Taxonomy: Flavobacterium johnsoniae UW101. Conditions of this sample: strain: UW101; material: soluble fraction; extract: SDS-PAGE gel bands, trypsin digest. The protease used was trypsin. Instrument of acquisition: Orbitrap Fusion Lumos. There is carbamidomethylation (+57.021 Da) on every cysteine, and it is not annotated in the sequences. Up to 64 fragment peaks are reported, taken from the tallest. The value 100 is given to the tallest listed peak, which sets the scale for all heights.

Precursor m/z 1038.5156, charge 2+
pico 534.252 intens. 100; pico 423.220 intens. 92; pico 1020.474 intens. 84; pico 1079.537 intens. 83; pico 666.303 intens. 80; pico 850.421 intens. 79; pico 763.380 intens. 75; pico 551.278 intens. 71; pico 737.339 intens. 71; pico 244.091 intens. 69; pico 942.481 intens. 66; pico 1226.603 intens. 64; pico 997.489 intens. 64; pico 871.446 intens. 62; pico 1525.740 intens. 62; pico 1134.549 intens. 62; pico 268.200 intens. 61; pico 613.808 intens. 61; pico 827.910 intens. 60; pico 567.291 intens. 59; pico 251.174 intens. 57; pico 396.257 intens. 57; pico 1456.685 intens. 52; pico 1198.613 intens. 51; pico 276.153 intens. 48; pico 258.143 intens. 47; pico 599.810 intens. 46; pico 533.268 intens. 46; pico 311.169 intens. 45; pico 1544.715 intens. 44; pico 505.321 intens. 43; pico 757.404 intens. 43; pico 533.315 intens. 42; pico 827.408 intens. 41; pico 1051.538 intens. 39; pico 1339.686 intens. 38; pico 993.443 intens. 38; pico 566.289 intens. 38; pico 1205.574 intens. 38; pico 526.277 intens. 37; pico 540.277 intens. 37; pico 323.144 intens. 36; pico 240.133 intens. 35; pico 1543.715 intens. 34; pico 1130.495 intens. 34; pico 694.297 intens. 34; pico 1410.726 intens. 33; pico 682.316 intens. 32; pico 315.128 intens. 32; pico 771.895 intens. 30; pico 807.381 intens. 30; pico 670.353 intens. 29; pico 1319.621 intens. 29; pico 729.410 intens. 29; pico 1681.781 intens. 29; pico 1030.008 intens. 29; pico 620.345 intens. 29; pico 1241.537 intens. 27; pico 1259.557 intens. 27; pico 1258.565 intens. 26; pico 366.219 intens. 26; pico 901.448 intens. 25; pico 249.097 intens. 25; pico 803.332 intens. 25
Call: (+26.02)-IKQHSHNAHFLADQFEK
P(correct): 90%
Alternative assignments: nothing close
Modified residues: an acetaldehyde adduct on the N-terminus | Calculated monoisotopic mass: 2075.0337 Da | Bonds covered: 14 of 16 | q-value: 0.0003 | Protein: Cystathionine gamma-synthase (Fjoh_2131, A5FI08) | Location: 262-278 | Precursor neutral mass: 2075.017 Da
Marked peaks: y2 at 276.153 | y3 at 423.220 | y4 at 551.278 | y5 at 666.303 | y6 at 737.339 | y7 at 850.421 | y8 at 997.489 | y9 at 1134.549 | y10 at 1205.574 | y11 at 1319.621 | y12 at 1456.685 | y13 at 1543.715 | b2 at 268.200 | b3 at 396.257 | b4 at 533.315 | b5 at 620.345 | b6 at 757.404 | b7 at 871.446 | b8 at 942.481 | b9 at 1079.537 | b9^2 at 540.277 | b10 at 1226.603 | b10^2 at 613.808 | b11 at 1339.686 | b11^2 at 670.353 | b12 at 1410.726 | b13 at 1525.740 | b13^2 at 763.380 | b14^2 at 827.408 | y2-18 at 258.143 | y4-18 at 533.268 | y4-17 at 534.252 | b2-17 at 251.174 | a4 at 505.321 | a6 at 729.410 | a9 at 1051.538 | a10 at 1198.613 | precursor-17^2 at 1030.008 | internal DQ at 244.091 | internal ADQ at 315.128 | internal HNA at 323.144 | b14^2 13C at 827.910 | y13 13C at 1544.715